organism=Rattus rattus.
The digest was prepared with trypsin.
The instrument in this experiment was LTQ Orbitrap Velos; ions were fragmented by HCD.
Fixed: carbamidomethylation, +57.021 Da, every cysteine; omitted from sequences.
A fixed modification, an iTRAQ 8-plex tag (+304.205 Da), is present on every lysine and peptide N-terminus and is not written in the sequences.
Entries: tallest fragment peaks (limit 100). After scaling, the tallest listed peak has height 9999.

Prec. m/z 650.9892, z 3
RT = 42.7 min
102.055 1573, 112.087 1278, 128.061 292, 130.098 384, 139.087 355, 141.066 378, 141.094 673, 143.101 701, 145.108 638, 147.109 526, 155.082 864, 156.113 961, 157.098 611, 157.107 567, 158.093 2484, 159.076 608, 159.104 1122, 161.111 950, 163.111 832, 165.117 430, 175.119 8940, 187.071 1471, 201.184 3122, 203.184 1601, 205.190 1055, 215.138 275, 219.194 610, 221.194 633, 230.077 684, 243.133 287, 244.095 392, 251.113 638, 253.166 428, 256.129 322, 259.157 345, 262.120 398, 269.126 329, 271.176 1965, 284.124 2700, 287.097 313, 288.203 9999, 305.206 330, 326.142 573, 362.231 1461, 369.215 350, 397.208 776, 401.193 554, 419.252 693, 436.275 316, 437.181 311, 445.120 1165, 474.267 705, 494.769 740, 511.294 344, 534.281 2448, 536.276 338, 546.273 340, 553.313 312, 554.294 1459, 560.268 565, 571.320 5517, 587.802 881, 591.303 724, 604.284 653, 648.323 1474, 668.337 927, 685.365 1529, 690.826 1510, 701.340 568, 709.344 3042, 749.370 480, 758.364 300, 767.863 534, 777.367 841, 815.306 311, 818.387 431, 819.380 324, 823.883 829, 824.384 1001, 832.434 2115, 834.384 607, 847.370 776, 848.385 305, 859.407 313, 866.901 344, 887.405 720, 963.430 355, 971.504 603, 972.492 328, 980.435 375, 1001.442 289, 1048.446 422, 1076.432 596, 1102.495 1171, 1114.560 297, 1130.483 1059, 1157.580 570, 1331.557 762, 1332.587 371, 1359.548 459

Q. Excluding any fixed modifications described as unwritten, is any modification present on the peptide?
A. Negative.

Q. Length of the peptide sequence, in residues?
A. Its length is 16 residues.

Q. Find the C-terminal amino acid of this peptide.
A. R (arginine).

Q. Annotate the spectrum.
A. 175.119 = y1, 288.203 = y2, 474.267 = y4, 571.320 = y5, 685.365 = y6, 832.434 = y7, 494.769 = y8(2+), 587.802 = y10(2+), 709.344 = y13(2+), 362.231 = b1, 419.252 = b2, 534.281 = b3, 591.303 = b4, 648.323 = b5, 777.367 = b6, 834.384 = b7, 963.430 = b8, 560.268 = b9(2+), 690.826 = b11(2+), 767.863 = b13(2+), 157.107 = y1-18, 158.093 = y1-17, 271.176 = y2-17, 553.313 = y5-18, 554.294 = y5-17, 668.337 = y6-17, 971.504 = y8-17, 1157.580 = y10-17, 1102.495 = b9-17, 749.370 = a6, 155.082 = internal PG, 159.076 = internal GE-28, 187.071 = internal GE, 215.138 = internal EL-28, 230.077 = internal GDG, 243.133 = internal EL, 244.095 = internal GGE, 262.120 = internal FN, 269.126 = internal NPG, 284.124 = internal PGE, 287.097 = internal GDGG, 397.208 = internal PGEL, 102.055 = E immonium, 112.087 = R-17 immonium, 972.492 = y8-17 iso1

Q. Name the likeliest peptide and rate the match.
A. GGDGGEGERFNPGELR, probability 99%

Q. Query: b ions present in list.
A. b1, b2, b3, b4, b5, b6, b7, b8, b9, b11 and b13.

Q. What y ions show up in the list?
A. y1, y2, y4, y5, y6, y7, y8, y10 and y13.

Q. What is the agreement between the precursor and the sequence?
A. The calculated value is m/z 650.9905, and the resulting error is -2.1 ppm.

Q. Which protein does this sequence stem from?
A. Transcription elongation regulator 1 (Tcerg1, A0A0G2K504, Rattus norvegicus), residues 5 to 20.